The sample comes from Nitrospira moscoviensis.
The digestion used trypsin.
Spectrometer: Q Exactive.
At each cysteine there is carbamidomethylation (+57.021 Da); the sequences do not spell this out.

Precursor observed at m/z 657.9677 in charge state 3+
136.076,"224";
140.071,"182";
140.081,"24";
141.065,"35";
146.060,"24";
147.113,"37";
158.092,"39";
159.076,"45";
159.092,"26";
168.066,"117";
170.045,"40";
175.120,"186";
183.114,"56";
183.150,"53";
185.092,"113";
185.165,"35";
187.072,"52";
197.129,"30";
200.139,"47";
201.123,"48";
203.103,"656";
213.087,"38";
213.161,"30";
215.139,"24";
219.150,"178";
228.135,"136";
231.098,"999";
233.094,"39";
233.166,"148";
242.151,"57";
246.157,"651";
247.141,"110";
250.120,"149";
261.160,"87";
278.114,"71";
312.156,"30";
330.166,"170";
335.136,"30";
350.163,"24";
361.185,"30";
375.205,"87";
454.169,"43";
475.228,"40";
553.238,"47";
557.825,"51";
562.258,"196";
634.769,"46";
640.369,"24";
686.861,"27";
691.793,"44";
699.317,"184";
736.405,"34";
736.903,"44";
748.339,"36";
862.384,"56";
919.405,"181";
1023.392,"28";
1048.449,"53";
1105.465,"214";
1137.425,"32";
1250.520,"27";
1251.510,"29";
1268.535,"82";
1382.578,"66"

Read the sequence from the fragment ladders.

The precursor m/z of 657.9677 at charge 3+ translates to a neutral mass of 1970.881 Da.

Start at 19.018 (water plus a proton) and follow the y series from the C-terminus:
y1 175.120: +156.102 = R
y2 246.157: +71.037 = A
y3 361.185: +115.028 = D
y4 475.228: +114.043 = N
y5 562.258: +87.030 = S
y6 699.317: +137.059 = H
y7 862.384: +163.067 = Y
y8 919.405: +57.021 = G
y9 1048.449: +129.044 = E
y10 1105.465: +57.016 = G
y11 1268.535: +163.070 = Y
y12 1382.578: +114.043 = N
Subtract the last y ion from the whole peptide (MH+): 589.31 = residues not identified by this step

Series: b; read from: N-terminus; start: a proton (1.007):
b2 231.098: +230.091 = perhaps E + T, or M + V (order unknown)
b3 330.166: +99.068 = V

Joining the ladders at b 330.166 and y 1382.578: 260.15 = perhaps F + L/I (order unknown)

Sequence with mass gaps: [230.091]V[260.15]NYGEGYHSNDAR.

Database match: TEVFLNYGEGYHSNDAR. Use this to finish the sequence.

230.091: TE, 230.090 by calculation
260.15: FL, 260.152 by calculation
Total: 1970.876 Da calculated, 1970.881 Da from the precursor.

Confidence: near certain
Annotated peaks: 136.076 (imm Y), 158.092 (y1-NH3+), 159.076 (int. GE-CO), 175.120 (y1+), 187.072 (int. GE), 200.139 (int. LN-CO), 203.103 (a2+), 213.087 (b2-H2O+), 228.135 (int. LN), 231.098 (b2+), 233.166 (int. FL-CO), 246.157 (y2+), 250.120 (int. NY-CO), 261.160 (int. FL), 278.114 (int. NY), 312.156 (b3-H2O+), 330.166 (b3+), 335.136 (int. NYG), 350.163 (y6++), 361.185 (y3+), 375.205 (int. FLN), 454.169 (int. HSND), 475.228 (y4+), 553.238 (y10++), 562.258 (y5+), 634.769 (y11++), 691.793 (y12++), 699.317 (y6+), 748.339 (y13++), 862.384 (y7+), 919.405 (y8+), 1048.449 (y9+), 1105.465 (y10+), 1250.520 (y11-H2O+), 1251.510 (y11-NH3+), 1268.535 (y11+), 1382.578 (y12+)